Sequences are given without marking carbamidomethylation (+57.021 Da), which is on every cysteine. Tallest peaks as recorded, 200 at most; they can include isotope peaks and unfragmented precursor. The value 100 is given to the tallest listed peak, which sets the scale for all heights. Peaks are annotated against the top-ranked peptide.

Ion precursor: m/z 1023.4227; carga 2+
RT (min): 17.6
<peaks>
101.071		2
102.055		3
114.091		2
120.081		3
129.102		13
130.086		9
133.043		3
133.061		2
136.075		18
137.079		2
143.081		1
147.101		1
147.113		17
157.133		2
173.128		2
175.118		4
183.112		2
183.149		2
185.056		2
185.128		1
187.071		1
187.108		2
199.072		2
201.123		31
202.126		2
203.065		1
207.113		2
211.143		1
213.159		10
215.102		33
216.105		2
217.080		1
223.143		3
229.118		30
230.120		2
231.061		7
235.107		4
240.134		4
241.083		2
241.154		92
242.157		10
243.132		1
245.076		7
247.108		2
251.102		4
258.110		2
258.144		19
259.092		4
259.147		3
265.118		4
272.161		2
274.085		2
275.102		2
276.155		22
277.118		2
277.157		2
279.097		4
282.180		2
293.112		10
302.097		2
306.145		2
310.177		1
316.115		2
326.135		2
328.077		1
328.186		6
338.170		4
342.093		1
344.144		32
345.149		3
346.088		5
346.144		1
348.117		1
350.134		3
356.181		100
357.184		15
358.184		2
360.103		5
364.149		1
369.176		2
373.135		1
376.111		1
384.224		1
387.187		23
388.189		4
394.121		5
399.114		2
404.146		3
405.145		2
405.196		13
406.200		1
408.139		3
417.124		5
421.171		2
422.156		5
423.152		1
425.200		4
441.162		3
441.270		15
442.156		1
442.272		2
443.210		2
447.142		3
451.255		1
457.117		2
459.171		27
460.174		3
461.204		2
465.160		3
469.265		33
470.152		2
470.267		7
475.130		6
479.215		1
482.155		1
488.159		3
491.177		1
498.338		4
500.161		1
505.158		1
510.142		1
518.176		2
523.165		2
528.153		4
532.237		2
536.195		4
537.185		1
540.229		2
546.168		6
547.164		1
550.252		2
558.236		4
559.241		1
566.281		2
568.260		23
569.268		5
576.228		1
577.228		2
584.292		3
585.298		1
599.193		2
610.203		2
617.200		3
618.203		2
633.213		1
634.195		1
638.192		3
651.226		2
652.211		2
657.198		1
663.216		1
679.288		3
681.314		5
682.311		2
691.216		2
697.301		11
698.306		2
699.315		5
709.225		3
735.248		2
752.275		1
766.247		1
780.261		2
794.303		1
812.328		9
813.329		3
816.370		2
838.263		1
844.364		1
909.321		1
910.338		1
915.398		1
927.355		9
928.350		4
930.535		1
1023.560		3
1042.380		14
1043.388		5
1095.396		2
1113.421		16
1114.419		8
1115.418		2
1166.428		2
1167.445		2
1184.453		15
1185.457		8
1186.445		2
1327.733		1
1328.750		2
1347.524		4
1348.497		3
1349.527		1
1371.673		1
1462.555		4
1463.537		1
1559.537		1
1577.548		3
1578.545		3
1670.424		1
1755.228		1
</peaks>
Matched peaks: imm E (102.055); a(1) (114.091); y(1)-18 (129.102); y(1)-17 (130.086); imm Y (136.075); imm Y 13C (137.079); internal AA (143.081); y(1) (147.113); internal AD (187.071); internal VD-28 (187.108); internal DL-28 (201.123); internal DL-28 13C (202.126); internal DD-28 (203.065); internal YA-28 (207.113); a(2) (213.159); internal VD (215.102); internal VD 13C (216.105); internal DE-28 (217.080); b(2)-18 (223.143); internal DL (229.118); internal DL 13C (230.120); internal DD (231.061); internal YA (235.107); internal EE-18 (241.083); b(2) (241.154); b(2) 13C (242.157); internal DE (245.076); internal DY-28 (251.102); internal AAD (258.110); y(2)-18 (258.144); internal EE (259.092); y(2)-18 13C (259.147); internal EY-28 (265.118); internal EY-18 (275.102); y(2) (276.155); y(2) 13C (277.157); internal DY (279.097); internal EY (293.112); internal ADD (302.097); internal YAA (306.145); a(3) (328.186); b(3)-18 (338.170); internal DDE-18 (342.093); internal DLD (344.144); internal DLD 13C (345.149); internal DDD (346.088); internal DYA (350.134); b(3) (356.181); b(3) 13C (357.184); b(3) 13C2 (358.184); internal DDE (360.103); internal AADD (373.135); y(3)-18 (387.187); y(3)-18 13C (388.189); internal DDY (394.121); internal EYE-18 (404.146); y(3) (405.196); y(3) 13C (406.200); internal DEY (408.139); internal ADDD (417.124); internal DYAA (421.171); internal EYE (422.156); a(4) (441.270); a(4) 13C (442.272); internal VDLD (443.210); b(4)-18 (451.255); internal DLDD (459.171); internal DLDD 13C (460.174); internal DDYA (465.160); b(4) (469.265); b(4) 13C (470.267); internal DDDE (475.130); internal DDEY (523.165); internal DEYE (537.185); y(4)-18 (550.252); b(5)-18 (566.281); y(4) (568.260); y(4) 13C (569.268); b(5) (584.292); b(5) 13C (585.298); y(5)-18 (679.288); b(6)-18 (681.314); y(5) (697.301); y(5) 13C (698.306); b(6) (699.315); y(6) (812.328); y(6) 13C (813.329); b(7)-18 (844.364); y(7)-17 (910.338); b(8)-18 (915.398); y(7) (927.355); y(7) 13C (928.350); y(8) (1042.380); y(8) 13C (1043.388); y(9)-18 (1095.396); y(9) (1113.421); y(9) 13C (1114.419); y(9) 13C2 (1115.418); y(10) (1184.453); y(10) 13C (1185.457); y(11) (1347.524); b(12) (1349.527); y(12) (1462.555)
Match: [+27.9949]-IVDLDDYAADDDEYEEK
Chance of being right: 75%
Next best: none
Precursor neutral mass: 2044.831 Da

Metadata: Protein digestion was performed with trypsin. Measured on Q Exactive.